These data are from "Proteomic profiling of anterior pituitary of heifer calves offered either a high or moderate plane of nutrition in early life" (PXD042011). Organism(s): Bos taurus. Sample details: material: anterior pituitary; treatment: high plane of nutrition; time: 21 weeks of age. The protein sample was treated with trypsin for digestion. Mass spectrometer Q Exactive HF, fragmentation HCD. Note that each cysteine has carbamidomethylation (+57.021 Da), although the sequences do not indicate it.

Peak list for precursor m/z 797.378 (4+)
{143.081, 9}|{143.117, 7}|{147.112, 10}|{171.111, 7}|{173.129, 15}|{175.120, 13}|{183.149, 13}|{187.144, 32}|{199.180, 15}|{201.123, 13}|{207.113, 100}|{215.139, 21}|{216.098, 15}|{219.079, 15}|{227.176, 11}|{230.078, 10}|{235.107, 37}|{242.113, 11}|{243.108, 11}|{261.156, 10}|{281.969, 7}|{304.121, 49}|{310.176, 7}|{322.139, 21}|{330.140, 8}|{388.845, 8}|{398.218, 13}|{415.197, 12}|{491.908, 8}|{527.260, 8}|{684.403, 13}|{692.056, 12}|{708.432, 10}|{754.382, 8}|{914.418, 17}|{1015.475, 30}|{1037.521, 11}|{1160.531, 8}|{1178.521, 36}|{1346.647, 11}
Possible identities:
1. AYSMLTITERDWLSQNVYTCQVEHNK (90%)
Mods: only the fixed ones
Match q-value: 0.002
Neutral mass: 3185.483 Da
Stretches of unproven order: A1-Y2, M4-V17, Q21-V22
Ions assigned: 147.11 y1, 173.13 internal LS-CO, 187.14 internal LT-CO, 201.12 internal LS, 207.11 a2, 215.14 internal LT, 216.10 internal SQ, 219.08 internal SM, 235.11 b2, 243.11 internal QN, 261.16 y2, 322.14 b3, 330.14 internal SQN, 398.22 y3, 415.20 internal DWL, 527.26 y4, 754.38 y6, 914.42 y7, 1015.48 y8, 1160.53 y9-H2O, 1178.52 y9